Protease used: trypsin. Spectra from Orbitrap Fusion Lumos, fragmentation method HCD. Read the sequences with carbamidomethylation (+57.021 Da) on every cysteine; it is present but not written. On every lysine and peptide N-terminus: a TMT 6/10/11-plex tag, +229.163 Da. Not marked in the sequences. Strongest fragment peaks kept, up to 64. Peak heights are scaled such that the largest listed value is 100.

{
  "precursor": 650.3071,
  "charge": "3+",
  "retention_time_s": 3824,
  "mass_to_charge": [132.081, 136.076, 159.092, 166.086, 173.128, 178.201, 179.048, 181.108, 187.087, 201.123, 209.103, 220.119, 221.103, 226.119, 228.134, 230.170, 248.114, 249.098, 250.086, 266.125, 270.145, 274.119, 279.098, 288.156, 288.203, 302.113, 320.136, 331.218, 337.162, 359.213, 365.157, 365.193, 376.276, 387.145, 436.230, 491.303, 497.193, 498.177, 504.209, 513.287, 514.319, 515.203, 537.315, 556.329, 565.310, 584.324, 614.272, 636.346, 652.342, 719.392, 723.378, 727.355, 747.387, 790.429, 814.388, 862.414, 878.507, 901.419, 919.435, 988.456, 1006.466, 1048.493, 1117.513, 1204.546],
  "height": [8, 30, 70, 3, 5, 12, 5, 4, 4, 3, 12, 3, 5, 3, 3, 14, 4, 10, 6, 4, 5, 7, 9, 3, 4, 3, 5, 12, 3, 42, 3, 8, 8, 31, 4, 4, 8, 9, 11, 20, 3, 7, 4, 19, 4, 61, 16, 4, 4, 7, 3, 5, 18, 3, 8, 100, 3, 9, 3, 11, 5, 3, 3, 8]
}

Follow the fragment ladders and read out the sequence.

The precursor at m/z 650.3071, charge 3+, has a neutral mass of 1947.899 Da.

From the C-terminus, the y series, with water plus one proton (19.018) as its origin:
y1 179.048: +160.030 = C(+57.02)
y2 250.086: +71.038 = A
y3 387.145: +137.059 = H
y4 515.203: +128.058 = Q
y5 614.272: +99.069 = V
y6 727.355: +113.083 = L/I
y7 814.388: +87.033 = S
y8 901.419: +87.031 = S
Gap between the last y ion and the whole peptide (MH+): 1047.49 = a stretch of undetermined residues

The b series is read from the N-terminus and starts from a proton (1.007):
b1 359.213: +358.206 = E with the terminal +229.16
b3 513.287: +154.074 = possibly G + P
b4 584.324: +71.037 = A
b5 747.387: +163.063 = Y
b6 862.414: +115.027 = D
b7 1048.493: +186.079 = W

Together the steps give E<154.074>AYDWSSLVQHAC, with each open stretch written as its mass. Any L could be I.

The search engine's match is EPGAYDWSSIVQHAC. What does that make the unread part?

154.074 = PG (calculated 154.074)
Peptide mass: 1947.899 Da (calculated).

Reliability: confident
Matched peaks: 179.048 (y1), 250.086 (y2), 387.145 (y3), 515.203 (y4), 614.272 (y5), 727.355 (y6), 814.388 (y7), 901.419 (y8), 359.213 (b1), 513.287 (b3), 584.324 (b4), 747.387 (b5), 862.414 (b6), 1048.493 (b7), 497.193 (y4-H2O), 498.177 (y4-NH3), 1117.513 (b8-H2O), 1204.546 (b9-H2O), 331.218 (a1), 556.329 (a4), 719.392 (a5), 173.128 (internal SI-CO), 181.108 (internal HA-CO), 201.123 (internal SI), 209.103 (internal HA), 226.119 (internal PGA), 228.134 (internal VQ), 266.125 (internal QH), 270.145 (internal SSI-H2O), 274.119 (internal WS), 279.098 (internal YD), 288.156 (internal SSI), 302.113 (internal DW), 337.162 (internal QHA), 365.193 (internal VQH), 436.230 (internal VQHA), 504.209 (internal PGAYD), 136.076 (Y immonium), 159.092 (W immonium), 230.170 (cleaved tag)